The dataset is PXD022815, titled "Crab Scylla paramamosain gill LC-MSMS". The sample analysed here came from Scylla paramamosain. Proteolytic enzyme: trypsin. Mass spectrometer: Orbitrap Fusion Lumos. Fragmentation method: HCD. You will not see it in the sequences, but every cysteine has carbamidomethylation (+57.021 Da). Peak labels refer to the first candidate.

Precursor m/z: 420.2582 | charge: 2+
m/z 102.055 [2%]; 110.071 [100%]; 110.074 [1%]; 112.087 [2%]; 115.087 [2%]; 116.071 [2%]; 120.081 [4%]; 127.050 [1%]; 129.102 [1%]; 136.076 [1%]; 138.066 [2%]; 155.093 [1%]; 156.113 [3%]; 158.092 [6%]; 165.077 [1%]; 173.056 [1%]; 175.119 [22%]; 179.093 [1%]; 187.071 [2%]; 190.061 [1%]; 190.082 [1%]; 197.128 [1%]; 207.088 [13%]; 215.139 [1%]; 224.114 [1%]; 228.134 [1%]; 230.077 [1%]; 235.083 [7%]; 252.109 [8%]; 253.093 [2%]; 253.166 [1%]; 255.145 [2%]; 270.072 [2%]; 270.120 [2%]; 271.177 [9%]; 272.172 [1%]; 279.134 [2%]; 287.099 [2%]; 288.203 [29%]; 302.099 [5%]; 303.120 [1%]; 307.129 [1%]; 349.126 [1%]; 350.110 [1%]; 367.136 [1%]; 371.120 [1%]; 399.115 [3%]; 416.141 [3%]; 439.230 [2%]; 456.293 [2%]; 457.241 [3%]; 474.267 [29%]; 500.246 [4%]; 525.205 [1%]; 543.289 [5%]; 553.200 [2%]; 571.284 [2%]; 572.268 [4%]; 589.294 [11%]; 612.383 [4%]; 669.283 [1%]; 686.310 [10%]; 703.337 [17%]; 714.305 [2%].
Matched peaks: 175.119 is y1 | 272.172 is y2 | 456.293 is y4 | 612.383 is y6 | 228.134 is b3 | 158.092 is y1-NH3 | 255.145 is y2-NH3 | 112.087 is Imm-R-NH3
Top hit: GAVGVLAPR 0.45; else VQGVALPR 0.05
More than one peptide fits the precursor and some of the fragments.
Neutral mass: 838.502 Da